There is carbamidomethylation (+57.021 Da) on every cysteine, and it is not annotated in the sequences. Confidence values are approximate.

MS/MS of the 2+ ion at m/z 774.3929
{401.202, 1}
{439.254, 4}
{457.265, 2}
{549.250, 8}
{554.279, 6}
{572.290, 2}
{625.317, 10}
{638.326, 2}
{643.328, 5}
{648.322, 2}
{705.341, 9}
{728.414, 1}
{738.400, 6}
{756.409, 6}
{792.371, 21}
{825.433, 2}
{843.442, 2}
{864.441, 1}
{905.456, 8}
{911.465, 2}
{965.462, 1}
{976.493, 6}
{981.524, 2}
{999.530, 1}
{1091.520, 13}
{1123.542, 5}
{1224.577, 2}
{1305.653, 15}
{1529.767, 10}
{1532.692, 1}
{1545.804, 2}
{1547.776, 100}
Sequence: EIK(+86.04)DAISGVGTDEK
Confidence: 90%
Alternative assignments: none
Elemental formula: C65H110N16O27
Calculated mass: 1546.7726 Da
Precursor error: -0.9 ppm
Observed mass: 1546.771 Da
Labelled peaks:
ion	m/z
y5	549.250
y6	648.322
y7	705.341
y8	792.371
y9	905.456
y10	976.493
y11	1091.520
y12	1305.653
b3	457.265
b4	572.290
b5	643.328
b6	756.409
b7	843.442
b9	999.530
b3-H2O	439.254
b4-H2O	554.279
b5-H2O	625.317
b6-H2O	738.400
b7-H2O	825.433
b9-H2O	981.524
a6	728.414
precursor	1547.776
internal K(+86.04)DA	401.202

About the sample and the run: Sampled organism(s): Mus musculus. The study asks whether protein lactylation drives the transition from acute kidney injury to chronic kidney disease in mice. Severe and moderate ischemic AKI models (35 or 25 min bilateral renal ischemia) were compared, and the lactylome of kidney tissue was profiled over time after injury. Digestion of the proteins employed trypsin. Spectrometer: timsTOF Pro. Peaks come from MaxQuant's processed lists, in which most multiply charged fragments are given as 1+.